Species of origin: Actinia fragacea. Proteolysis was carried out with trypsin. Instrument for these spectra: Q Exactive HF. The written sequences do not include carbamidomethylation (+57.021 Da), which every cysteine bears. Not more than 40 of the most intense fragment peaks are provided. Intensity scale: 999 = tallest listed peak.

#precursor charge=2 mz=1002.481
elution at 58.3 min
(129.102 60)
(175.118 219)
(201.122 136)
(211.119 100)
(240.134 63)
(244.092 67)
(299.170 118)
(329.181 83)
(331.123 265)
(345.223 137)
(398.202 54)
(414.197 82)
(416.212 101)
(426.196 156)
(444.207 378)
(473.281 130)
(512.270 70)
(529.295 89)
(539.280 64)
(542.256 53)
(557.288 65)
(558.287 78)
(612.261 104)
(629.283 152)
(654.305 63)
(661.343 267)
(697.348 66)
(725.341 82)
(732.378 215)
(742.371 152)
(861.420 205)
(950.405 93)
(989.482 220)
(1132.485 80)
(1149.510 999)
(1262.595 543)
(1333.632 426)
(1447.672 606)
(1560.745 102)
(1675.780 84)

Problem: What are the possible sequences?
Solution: ISGADINAICQEAGMQAVR
How sure: secure, 99%
Other possibilities: -

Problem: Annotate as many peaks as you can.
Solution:
ion	m/z
y1	175.118
b2	201.122
b3-H2O	240.134
internal GAD	244.092
internal INA	299.170
b4	329.181
internal SGAD	331.123
y3	345.223
internal ADIN	414.197
a5	416.212
b5-H2O	426.196
b5	444.207
y4	473.281
a6	529.295
b6-H2O	539.280
b6	557.288
b7-NH3	654.305
y6	661.343
b8-NH3	725.341
y7	732.378
b8	742.371
y8	861.420
y9	989.482
y10-NH3	1132.485
y10	1149.510
y11	1262.595
y12	1333.632
y13	1447.672
y14	1560.745
y15	1675.780